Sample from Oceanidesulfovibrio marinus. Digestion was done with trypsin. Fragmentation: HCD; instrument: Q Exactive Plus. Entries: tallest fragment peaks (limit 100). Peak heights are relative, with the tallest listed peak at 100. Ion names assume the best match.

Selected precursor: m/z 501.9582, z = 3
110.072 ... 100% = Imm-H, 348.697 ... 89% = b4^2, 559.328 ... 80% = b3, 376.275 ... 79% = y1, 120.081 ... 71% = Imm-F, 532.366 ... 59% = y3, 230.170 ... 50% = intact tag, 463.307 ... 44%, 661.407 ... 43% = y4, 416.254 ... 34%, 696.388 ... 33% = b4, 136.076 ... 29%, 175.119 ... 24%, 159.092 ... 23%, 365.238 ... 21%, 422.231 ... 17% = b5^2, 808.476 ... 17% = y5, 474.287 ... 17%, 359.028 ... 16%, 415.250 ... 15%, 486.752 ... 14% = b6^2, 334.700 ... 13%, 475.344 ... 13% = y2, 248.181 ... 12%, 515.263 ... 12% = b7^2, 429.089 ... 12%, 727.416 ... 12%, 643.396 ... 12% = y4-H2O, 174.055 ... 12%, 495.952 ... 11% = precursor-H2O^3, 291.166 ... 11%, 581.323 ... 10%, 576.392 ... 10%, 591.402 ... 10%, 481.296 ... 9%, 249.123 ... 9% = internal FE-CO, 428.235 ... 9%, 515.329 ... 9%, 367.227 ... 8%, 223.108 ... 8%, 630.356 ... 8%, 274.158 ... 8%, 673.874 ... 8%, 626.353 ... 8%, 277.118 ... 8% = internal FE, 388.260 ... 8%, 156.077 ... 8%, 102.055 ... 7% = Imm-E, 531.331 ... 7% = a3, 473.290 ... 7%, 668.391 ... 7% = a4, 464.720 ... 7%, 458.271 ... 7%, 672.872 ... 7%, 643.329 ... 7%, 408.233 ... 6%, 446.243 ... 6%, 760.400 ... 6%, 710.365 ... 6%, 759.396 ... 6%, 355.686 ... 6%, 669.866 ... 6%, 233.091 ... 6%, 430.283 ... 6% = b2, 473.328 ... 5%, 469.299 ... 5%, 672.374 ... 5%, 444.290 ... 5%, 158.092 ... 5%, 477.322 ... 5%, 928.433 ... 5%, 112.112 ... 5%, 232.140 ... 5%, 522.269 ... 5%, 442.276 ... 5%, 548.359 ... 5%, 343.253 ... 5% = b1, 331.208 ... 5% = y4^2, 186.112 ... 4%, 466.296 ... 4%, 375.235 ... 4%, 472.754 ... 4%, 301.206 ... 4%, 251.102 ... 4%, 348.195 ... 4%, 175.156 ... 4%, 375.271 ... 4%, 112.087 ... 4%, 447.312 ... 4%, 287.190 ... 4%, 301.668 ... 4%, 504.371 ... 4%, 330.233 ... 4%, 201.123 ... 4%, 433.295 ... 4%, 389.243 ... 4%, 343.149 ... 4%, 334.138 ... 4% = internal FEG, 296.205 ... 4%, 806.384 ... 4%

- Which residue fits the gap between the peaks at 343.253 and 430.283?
  The spacing comes out at 87.030. That corresponds to serine (S), residue mass 87.032.

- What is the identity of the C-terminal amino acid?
  Lysine (K).

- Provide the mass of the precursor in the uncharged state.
  Take the m/z, subtract 1.00728, multiply what remains by 3, and you get 1502.853 Da.

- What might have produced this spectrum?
  (tmt)-LSEHFEGVK(tmt), almost certain, 99%